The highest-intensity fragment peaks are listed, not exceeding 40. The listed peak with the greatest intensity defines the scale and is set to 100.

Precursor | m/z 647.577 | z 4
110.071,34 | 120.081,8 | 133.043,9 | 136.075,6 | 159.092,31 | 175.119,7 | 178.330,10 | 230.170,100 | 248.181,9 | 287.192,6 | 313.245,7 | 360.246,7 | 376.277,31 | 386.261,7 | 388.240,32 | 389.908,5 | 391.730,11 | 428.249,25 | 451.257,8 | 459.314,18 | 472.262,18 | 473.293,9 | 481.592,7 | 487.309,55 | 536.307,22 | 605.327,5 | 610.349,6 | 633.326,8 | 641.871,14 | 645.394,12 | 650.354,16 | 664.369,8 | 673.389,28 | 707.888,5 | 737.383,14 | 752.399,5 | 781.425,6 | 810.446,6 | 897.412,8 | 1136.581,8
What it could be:
1. [+229.1629]-GTVWHK[+229.1629]DC[+57.0215]FTC[+57.0215]SNC[+57.0215]K[+229.1629] (firm)
Backbone bonds with an ion: 13 of 14
Source protein: Four and a half LIM domains protein 1 (FHL1, Q13642)
Residues: 119-133
Species: Homo sapiens
Stretches of unproven order: F9-T10
Identified fragments:
110.071,34 "H immonium" | 120.081,8 "F immonium" | 133.043,9 "C(cam) immonium" | 136.075,6 "?" | 159.092,31 "W immonium" | 175.119,7 "?" | 178.330,10 "?" | 230.170,100 "intact tag" | 248.181,9 "?" | 287.192,6 "b(1)" | 313.245,7 "?" | 360.246,7 "a(2)" | 376.277,31 "y(1)" | 386.261,7 "?" | 388.240,32 "b(2)" | 389.908,5 "b(6)^3+" | 391.730,11 "?" | 428.249,25 "b(7)^3+" | 451.257,8 "?" | 459.314,18 "a(3)" | 472.262,18 "?" | 473.293,9 "internal K[+229.1629]D" | 481.592,7 "b(8)^3+" | 487.309,55 "b(3)" | 536.307,22 "y(2)" | 605.327,5 "?" | 610.349,6 "internal HK[+229.1629]D" | 633.326,8 "y(3)-17" | 641.871,14 "b(7)^2+" | 645.394,12 "a(4)" | 650.354,16 "y(3)" | 664.369,8 "?" | 673.389,28 "b(4)" | 707.888,5 "?" | 737.383,14 "y(4)" | 752.399,5 "?" | 781.425,6 "?" | 810.446,6 "b(5)" | 897.412,8 "y(5)" | 1136.581,8 "?"

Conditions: Source organism: Homo sapiens. Recorded for this sample: material: lower extremity artery. Proteins were digested with trypsin. MS2 spectra: HCD, acquired on TripleTOF 5600.